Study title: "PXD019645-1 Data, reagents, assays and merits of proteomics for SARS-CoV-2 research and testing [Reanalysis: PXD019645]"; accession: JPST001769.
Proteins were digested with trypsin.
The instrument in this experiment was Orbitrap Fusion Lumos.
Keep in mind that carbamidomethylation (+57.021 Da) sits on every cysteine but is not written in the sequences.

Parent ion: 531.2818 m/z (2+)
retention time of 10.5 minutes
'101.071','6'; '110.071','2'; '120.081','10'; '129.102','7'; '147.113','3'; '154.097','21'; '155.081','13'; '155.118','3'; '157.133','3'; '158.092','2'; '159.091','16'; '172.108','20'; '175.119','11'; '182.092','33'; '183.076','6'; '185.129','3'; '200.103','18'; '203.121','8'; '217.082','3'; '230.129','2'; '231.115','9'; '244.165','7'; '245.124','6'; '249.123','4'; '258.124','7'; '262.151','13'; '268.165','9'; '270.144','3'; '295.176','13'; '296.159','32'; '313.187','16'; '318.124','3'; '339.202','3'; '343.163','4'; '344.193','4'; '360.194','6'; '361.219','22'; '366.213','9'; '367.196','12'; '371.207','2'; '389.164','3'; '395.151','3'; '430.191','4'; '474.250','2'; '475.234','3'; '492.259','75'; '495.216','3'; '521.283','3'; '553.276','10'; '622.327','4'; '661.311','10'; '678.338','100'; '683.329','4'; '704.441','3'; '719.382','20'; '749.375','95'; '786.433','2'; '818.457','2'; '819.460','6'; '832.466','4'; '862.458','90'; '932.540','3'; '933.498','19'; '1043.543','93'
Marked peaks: 101.071 is a1 | 157.133 is AL-CO internal | 158.092 is y1-NH3 | 159.091 is imm W | 172.108 is a2 | 175.119 is y1 | 182.092 is b2-H2O | 183.076 is b2-NH3 | 185.129 is AL internal | 200.103 is b2 | 203.121 is MV-CO internal | 230.129 is AW-CO internal | 231.115 is MV internal | 245.124 is y2-NH3 | 258.124 is AW internal | 262.151 is y2 | 295.176 is b3-H2O | 296.159 is b3-NH3 | 313.187 is b3 | 318.124 is WM internal | 344.193 is y3-NH3 | 361.219 is y3 | 366.213 is b4-H2O | 367.196 is b4-NH3 | 371.207 is LAW internal | 389.164 is AWM internal | 474.250 is y4-H2O | 475.234 is y4-NH3 | 492.259 is y4 | 553.276 is b5-NH3 | 661.311 is y5-NH3 | 678.338 is y5 | 683.329 is b6-H2O | 749.375 is y6 | 862.458 is y7 | 933.498 is y8
Proposed peptides:
- QALAWMVSR: 99%
Calculated monoisotopic mass: 1060.5488 Da
Mass error: +0.2 ppm
Matched intensity: 74%
Backbone bonds with an ion: 8 of 8